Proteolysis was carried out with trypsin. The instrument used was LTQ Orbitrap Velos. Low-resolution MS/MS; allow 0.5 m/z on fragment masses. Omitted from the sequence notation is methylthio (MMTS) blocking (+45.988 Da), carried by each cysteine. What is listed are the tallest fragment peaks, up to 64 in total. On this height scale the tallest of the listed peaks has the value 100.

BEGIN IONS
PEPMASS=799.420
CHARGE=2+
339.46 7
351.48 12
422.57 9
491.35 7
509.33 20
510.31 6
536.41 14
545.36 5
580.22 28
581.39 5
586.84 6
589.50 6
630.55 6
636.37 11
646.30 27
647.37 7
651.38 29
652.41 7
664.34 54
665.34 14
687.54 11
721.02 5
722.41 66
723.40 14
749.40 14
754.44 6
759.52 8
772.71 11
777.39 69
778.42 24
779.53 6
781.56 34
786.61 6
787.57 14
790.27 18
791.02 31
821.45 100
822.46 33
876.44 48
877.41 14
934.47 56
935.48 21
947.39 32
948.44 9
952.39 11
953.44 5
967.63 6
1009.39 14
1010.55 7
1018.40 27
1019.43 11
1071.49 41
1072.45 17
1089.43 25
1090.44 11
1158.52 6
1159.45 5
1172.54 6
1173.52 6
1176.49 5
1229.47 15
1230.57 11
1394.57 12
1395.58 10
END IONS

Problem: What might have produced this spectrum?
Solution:
1) [Gln->pyro-Glu]-QLNSTHIVAAASAFGK	very high, 99%

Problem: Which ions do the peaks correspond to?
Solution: 821.45 -> y9; 777.39 -> b7; 722.41 -> y8; 934.47 -> y10; 664.34 -> b6; 876.44 -> b8; 1071.49 -> y11; 822.46 -> y9 iso1; 947.39 -> b9; 651.38 -> y7; 580.22 -> y6; 1018.40 -> b10; 646.30 -> b6-H2O; 1089.43 -> b11; 778.42 -> b7 iso1; 935.48 -> y10 iso1; 509.33 -> y5; 790.27 -> parent-H2O 2+; 1072.45 -> y11 iso1; 1229.47 -> b13-H2O; 877.41 -> b8 iso1; 723.40 -> y8 iso1; 536.41 -> y11 2+ or b11-H2O 2+; 749.40 -> a7; 665.34 -> b6 iso1; 1394.57 -> b14; 636.37 -> a6; 687.54 -> y14 2+; 1019.43 -> b10 iso1; 1090.44 -> b11 iso1; 1395.58 -> b14 iso1; 948.44 -> b9 iso1; 759.52 -> b7-H2O; 491.35 -> y5-H2O; 652.41 -> y7 iso1; 586.84 -> y12 2+; 630.55 -> y13 2+; 1158.52 -> b12-H2O; 1172.54 -> y12; 1176.49 -> b12; 581.39 -> y6 iso1; 545.36 -> b11 2+